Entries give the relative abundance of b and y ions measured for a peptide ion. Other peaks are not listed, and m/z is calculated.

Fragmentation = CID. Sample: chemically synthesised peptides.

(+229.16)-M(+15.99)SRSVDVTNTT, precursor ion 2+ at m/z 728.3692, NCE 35
[
221.113 ... 1 y2
335.156 ... 2 y3
377.206 ... 5 b1
403.723 ... 3 b5²⁺
436.204 ... 4 y4
461.237 ... 75 b6²⁺
464.238 ... 1 b2
510.771 ... 14 b7²⁺
535.272 ... 9 y5
540.270 ... 2 y10²⁺
561.295 ... 8 b8²⁺
618.316 ... 48 b9²⁺
620.339 ... 3 b3
650.299 ... 9 y6
668.840 ... 100 b10²⁺
707.371 ... 6 b4
806.439 ... 6 b5
921.466 ... 23 b6
992.501 ... 2 y9
1020.535 ... 14 b7
1079.533 ... 7 y10
1121.582 ... 7 b8
1235.625 ... 5 b9
]

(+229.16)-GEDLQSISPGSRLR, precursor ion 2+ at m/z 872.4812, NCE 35
[
287.192 ... 2 b1
288.203 ... 2 y2
416.234 ... 14 b2
531.336 ... 100 y4
588.358 ... 1 y5
607.354 ... 49 y11²⁺
644.345 ... 7 b4
664.868 ... 16 y12²⁺
685.410 ... 14 y6
729.389 ... 14 y13²⁺
772.442 ... 27 y7
785.425 ... 33 b13²⁺
859.436 ... 7 b6
885.526 ... 2 y8
972.559 ... 19 y9
1059.552 ... 20 b8
1100.617 ... 3 y10
1156.605 ... 1 b9
1213.701 ... 63 y11
1328.728 ... 6 y12
1456.759 ... 3 b12
1457.771 ... 1 y13
1569.843 ... 8 b13
]

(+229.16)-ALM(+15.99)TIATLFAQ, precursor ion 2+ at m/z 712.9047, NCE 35
[
218.114 ... 11 y2
301.207 ... 4 b1
365.182 ... 36 y3
414.291 ... 6 b2
478.266 ... 17 y4
561.327 ... 13 b3
579.314 ... 28 y5
650.351 ... 55 y6
662.374 ... 38 b4
763.435 ... 6 y7
775.459 ... 100 b5
846.496 ... 38 b6
864.483 ... 4 y8
947.543 ... 34 b7
1011.518 ... 4 y9
1060.627 ... 85 b8
1124.602 ... 4 y10
1207.696 ... 72 b9
1278.733 ... 70 b10
]

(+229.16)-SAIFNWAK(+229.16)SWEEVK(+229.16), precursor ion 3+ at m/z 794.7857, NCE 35
[
317.202 ... 16 b1
376.276 ... 51 y1
388.239 ... 28 b2
460.258 ... 2 y5²⁺
475.344 ... 40 y2
501.323 ... 39 b3
503.774 ... 2 y6²⁺
604.387 ... 49 y3
648.392 ... 23 b4
682.403 ... 44 y7²⁺
688.908 ... 74 b8²⁺
717.922 ... 34 y8²⁺
732.424 ... 56 b9²⁺
733.429 ... 58 y4
762.435 ... 100 b5
810.961 ... 40 y9²⁺
825.464 ... 43 b10²⁺
867.983 ... 39 y10²⁺
889.985 ... 80 b11²⁺
919.509 ... 40 y5
941.517 ... 50 y11²⁺
948.514 ... 15 b6
954.506 ... 46 b12²⁺
998.059 ... 30 y12²⁺
1004.041 ... 61 b13²⁺
1006.541 ... 50 y6
1019.551 ... 17 b7
1033.577 ... 48 y13²⁺
1363.799 ... 6 y7
1376.809 ... 2 b8
1434.836 ... 13 y8
1463.841 ... 5 b9
1620.915 ... 1 y9
1734.958 ... 1 y10
1778.963 ... 3 b11
]

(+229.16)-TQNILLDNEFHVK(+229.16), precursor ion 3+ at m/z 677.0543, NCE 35
[
306.705 ... 30 y3²⁺
331.218 ... 4 b1
376.276 ... 88 y1
380.239 ... 21 y4²⁺
444.761 ... 3 y5²⁺
459.276 ... 5 b2
475.344 ... 100 y2
501.782 ... 25 y6²⁺
559.296 ... 4 y7²⁺
573.319 ... 20 b3
612.403 ... 79 y3
615.838 ... 6 y8²⁺
686.403 ... 36 b4
728.922 ... 2 y10²⁺
759.471 ... 33 y4
777.909 ... 46 b11²⁺
785.943 ... 3 y11²⁺
799.488 ... 44 b5
827.444 ... 21 b12²⁺
849.972 ... 1 y12²⁺
888.514 ... 5 y5
912.572 ... 27 b6
1002.557 ... 5 y6
1027.599 ... 47 b7
1117.584 ... 8 y7
1141.641 ... 7 b8
1230.668 ... 4 y8
1270.684 ... 20 b9
1343.752 ... 1 y9
1417.752 ... 25 b10
]

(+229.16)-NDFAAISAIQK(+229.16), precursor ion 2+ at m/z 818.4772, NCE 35
[
344.213 ... 5 b1
376.276 ... 30 y1
459.240 ... 85 b2
504.334 ... 38 y2
589.361 ... 5 y9²⁺
606.308 ... 35 b3
617.418 ... 22 y3
646.874 ... 6 y10²⁺
677.346 ... 42 b4
688.456 ... 100 y4
748.383 ... 61 b5
775.488 ... 85 y5
861.467 ... 53 b6
888.572 ... 41 y6
948.499 ... 18 b7
959.609 ... 26 y7
1019.536 ... 13 b8
1030.646 ... 29 y8
1132.620 ... 29 b9
1177.714 ... 60 y9
1260.679 ... 12 b10
1292.741 ... 17 y10
]

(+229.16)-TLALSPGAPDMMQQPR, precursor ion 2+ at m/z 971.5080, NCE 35
[
331.218 ... 9 b1
400.230 ... 3 y3
444.302 ... 20 b2
515.339 ... 46 b3
528.289 ... 2 y4
537.247 ... 1 y9²⁺
565.758 ... 1 y10²⁺
614.284 ... 1 y11²⁺
628.423 ... 45 b4
657.800 ... 1 y12²⁺
659.329 ... 3 y5
714.342 ... 3 y13²⁺
715.455 ... 55 b5
790.370 ... 56 y6
806.403 ... 2 y15²⁺
812.508 ... 2 b6
869.529 ... 7 b7
905.397 ... 2 y7
940.567 ... 40 b8
1002.450 ... 23 y8
1037.619 ... 2 b9
1073.487 ... 5 y9
1130.508 ... 12 y10
1152.646 ... 18 b10
1227.561 ... 100 y11
1283.687 ... 2 b11
1314.593 ... 43 y12
1414.727 ... 2 b12
1427.677 ... 17 y13
1498.714 ... 13 y14
1542.786 ... 2 b13
1611.798 ... 7 y15
1670.844 ... 3 b14
1767.897 ... 4 b15
]

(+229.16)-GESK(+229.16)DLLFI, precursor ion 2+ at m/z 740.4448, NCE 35
[
287.192 ... 1 b1
416.234 ... 6 b2
430.766 ... 3 b4²⁺
488.279 ... 98 b5²⁺
489.315 ... 6 y6²⁺
544.821 ... 40 b6²⁺
601.363 ... 100 b7²⁺
674.897 ... 86 b8²⁺
975.551 ... 2 b5
977.623 ... 1 y6
1064.655 ... 5 y7
1088.635 ... 2 b6
1193.698 ... 1 y8
1201.719 ... 3 b7
]

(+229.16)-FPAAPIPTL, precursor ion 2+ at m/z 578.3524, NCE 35
[
233.150 ... 4 y2
330.202 ... 64 y3
377.239 ... 1 b1
540.339 ... 12 y5
545.328 ... 2 b3
611.376 ... 1 y6
616.366 ... 12 b4
779.466 ... 1 y8
826.502 ... 100 b6
923.555 ... 4 b7
]